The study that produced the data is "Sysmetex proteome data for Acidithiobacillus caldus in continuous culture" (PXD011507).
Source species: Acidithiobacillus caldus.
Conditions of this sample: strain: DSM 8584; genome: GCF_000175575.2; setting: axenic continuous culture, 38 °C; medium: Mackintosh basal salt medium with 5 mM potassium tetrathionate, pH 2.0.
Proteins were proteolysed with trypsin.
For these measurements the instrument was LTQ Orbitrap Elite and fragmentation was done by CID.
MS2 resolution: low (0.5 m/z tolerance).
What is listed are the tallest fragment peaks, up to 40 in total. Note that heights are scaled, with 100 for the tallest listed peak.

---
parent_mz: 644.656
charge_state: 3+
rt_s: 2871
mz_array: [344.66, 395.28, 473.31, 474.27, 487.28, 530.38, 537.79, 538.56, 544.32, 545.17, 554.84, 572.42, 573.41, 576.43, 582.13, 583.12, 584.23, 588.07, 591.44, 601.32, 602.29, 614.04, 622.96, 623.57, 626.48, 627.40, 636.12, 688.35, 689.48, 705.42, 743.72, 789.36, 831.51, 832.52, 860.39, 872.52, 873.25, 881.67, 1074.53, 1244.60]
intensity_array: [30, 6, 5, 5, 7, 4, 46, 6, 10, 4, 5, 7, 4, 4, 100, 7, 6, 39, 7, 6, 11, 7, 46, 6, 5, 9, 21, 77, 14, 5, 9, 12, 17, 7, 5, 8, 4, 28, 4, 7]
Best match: AVPEFVGGSADLTPSNNTR
Confidence in the match: strong, 90%
Chemical formula: C82H130N24O30
Bonds covered: 6 of 18
Source protein: Transketolase (BAE27_14770, A0A1E7YWH2)
Location: 372-390
Species: Acidithiobacillus caldus
Stretches of unproven order: A1-V2, P3-F5, V6-G8, S9-L12, S15-R19
Labelled peaks: y6++ (344.66), y7++ (395.28), y4-NH3 (487.28), b5 (544.32), b5 isotope (545.17), b12++ (572.42), y11++ (588.07), y5 (591.44), b13++ (622.96), y6 (688.35), y6 isotope (689.48), y7 (789.36), y17-H2O++ (872.52), y17++ (881.67), b13 (1244.60)